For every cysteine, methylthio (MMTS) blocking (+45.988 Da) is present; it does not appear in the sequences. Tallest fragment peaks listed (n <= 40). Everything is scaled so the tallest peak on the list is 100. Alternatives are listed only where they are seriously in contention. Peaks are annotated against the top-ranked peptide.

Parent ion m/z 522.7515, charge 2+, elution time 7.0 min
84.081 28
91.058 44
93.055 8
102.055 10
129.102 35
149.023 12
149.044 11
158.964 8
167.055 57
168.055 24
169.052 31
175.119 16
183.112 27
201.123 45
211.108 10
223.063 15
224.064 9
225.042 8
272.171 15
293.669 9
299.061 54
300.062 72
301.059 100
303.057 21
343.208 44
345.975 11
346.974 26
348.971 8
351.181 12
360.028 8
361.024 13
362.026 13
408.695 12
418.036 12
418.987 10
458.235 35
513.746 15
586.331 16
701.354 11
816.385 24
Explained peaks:
ion	m/z
immonium K-NH3	84.08
a1	102.06
y1	175.12
a2	201.12
b2-H2O	211.11
y2	272.17
y5++	293.67
y3	343.21
y6++	351.18
y7++	408.70
y4	458.24
parent-H2O++	513.75
y5	586.33
y6	701.35
y7	816.39
Proposed sequence: EVDDKDAPR (prob. 99%)
Calculated mass: 1043.4884 Da
Precursor error: +0.1 ppm
Intensity explained: 32%
Cleavages seen: 7 of 8
Order not fixed by the main ion series: E1-V2

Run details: The sample under study is from Homo sapiens. Sample conditions: material: nuclear extract of leukemia cells; extract: BRD4 immunopurification, on-bead digest. Enzyme: trypsin. Note that the data were acquired on Q Exactive with HCD fragmentation.